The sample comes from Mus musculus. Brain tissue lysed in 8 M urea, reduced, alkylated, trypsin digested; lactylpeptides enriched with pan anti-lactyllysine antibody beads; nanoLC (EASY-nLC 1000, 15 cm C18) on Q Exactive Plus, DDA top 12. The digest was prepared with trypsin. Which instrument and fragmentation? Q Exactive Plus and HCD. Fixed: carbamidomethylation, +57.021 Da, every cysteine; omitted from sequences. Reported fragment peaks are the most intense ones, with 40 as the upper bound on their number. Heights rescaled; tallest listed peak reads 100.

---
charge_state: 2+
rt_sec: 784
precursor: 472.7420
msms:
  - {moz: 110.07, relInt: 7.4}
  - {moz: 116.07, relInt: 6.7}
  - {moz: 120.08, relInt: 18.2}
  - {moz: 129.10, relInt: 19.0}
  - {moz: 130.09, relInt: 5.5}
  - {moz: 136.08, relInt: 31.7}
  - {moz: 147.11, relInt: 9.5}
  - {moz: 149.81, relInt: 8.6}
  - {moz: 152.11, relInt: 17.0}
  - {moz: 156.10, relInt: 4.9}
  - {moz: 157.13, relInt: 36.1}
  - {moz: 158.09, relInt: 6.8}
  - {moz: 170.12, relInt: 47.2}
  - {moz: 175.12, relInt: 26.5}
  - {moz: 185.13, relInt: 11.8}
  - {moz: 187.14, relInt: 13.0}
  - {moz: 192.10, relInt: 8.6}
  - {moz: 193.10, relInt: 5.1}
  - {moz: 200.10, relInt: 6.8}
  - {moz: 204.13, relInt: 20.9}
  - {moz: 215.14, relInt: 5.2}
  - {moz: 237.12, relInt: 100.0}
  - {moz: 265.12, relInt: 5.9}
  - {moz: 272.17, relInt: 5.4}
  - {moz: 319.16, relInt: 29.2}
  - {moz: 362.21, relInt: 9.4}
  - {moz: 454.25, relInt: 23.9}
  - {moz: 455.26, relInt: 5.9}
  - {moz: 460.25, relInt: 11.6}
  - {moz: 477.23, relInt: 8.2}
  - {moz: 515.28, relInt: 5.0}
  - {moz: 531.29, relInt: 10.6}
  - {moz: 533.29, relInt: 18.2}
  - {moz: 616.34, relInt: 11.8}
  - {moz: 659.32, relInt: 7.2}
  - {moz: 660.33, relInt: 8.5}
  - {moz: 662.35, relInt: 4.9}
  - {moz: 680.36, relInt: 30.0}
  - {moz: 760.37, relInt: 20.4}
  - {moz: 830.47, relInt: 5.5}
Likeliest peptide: TYFK[hydroxyisobutyryl]DGK
Confidence: 0.90
Modified residues: hydroxyisobutyrylation on K4 | Share of listed intensity explained: 49% | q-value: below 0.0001 | Taxon: Mus musculus | Residues the ladder does not order: T1-Y2
Matched peaks: 120.08 F immonium, 129.10 y1-H2O, 130.09 y1-NH3, 136.08 Y immonium, 147.11 y1, 204.13 y2, 237.12 a2, 265.12 b2, 319.16 y3, 362.21 FK[hydroxyisobutyryl] internal, 477.23 FK[hydroxyisobutyryl]D internal, 515.28 y4-H2O, 533.29 y4, 662.35 y5-H2O, 680.36 y5